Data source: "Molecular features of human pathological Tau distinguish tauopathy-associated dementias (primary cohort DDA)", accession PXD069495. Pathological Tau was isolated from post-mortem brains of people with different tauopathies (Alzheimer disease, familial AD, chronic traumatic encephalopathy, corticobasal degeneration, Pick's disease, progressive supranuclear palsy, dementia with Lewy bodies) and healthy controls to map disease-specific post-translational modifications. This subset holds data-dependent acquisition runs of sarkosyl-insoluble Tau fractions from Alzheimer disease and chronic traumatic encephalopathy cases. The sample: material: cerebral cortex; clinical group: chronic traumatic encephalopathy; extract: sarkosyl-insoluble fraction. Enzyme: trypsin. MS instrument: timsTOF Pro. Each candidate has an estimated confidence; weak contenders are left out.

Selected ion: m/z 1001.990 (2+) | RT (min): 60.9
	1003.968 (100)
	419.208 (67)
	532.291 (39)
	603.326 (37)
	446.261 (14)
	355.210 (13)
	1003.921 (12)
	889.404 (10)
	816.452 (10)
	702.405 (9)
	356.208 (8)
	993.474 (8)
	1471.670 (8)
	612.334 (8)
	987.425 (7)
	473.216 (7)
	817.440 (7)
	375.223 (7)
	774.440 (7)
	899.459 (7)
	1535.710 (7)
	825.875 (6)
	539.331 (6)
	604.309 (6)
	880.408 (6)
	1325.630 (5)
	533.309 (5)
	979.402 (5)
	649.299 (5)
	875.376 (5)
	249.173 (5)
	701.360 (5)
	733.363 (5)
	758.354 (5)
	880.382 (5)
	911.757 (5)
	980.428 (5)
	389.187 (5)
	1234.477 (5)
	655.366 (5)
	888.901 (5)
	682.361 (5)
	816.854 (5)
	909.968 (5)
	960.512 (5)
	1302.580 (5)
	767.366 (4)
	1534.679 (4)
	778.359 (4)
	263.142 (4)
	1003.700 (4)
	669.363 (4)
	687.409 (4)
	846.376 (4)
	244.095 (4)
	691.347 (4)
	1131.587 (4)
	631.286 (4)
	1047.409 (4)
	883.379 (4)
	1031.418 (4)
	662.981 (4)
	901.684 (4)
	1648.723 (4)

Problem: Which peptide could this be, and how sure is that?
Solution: {"LLQNC[Propionamide]NDDSLNVALPM[Oxidation]R": "confident, 99%"}

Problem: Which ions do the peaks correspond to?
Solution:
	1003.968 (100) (?)
	419.208 (67) (y_3)
	532.291 (39) (y_4)
	603.326 (37) (y_5)
	446.261 (14) (?)
	355.210 (13) (y_3-CH4SO)
	1003.921 (12) (?)
	889.404 (10) (?)
	816.452 (10) (y_7)
	702.405 (9) (y_6)
	356.208 (8) (?)
	993.474 (8) (precursor-NH3²⁺)
	1471.670 (8) (b_13)
	612.334 (8) (?)
	987.425 (7) (b_8)
	473.216 (7) (?)
	817.440 (7) (?)
	375.223 (7) (?)
	774.440 (7) (?)
	899.459 (7) (?)
	1535.710 (7) (?)
	825.875 (6) (?)
	539.331 (6) (y_5-CH4SO)
	604.309 (6) (?)
	880.408 (6) (?)
	1325.630 (5) (?)
	533.309 (5) (?)
	979.402 (5) (?)
	649.299 (5) (?)
	875.376 (5) (?)
	249.173 (5) (?)
	701.360 (5) (?)
	733.363 (5) (?)
	758.354 (5) (?)
	880.382 (5) (y_15-NH3²⁺)
	911.757 (5) (?)
	980.428 (5) (?)
	389.187 (5) (?)
	1234.477 (5) (?)
	655.366 (5) (?)
	888.901 (5) (y_15²⁺)
	682.361 (5) (?)
	816.854 (5) (?)
	909.968 (5) (?)
	960.512 (5) (?)
	1302.580 (5) (?)
	767.366 (4) (?)
	1534.679 (4) (y_13)
	778.359 (4) (?)
	263.142 (4) (?)
	1003.700 (4) (?)
	669.363 (4) (?)
	687.409 (4) (?)
	846.376 (4) (?)
	244.095 (4) (?)
	691.347 (4) (?)
	1131.587 (4) (y_10)
	631.286 (4) (?)
	1047.409 (4) (?)
	883.379 (4) (?)
	1031.418 (4) (?)
	662.981 (4) (?)
	901.684 (4) (?)
	1648.723 (4) (y_14)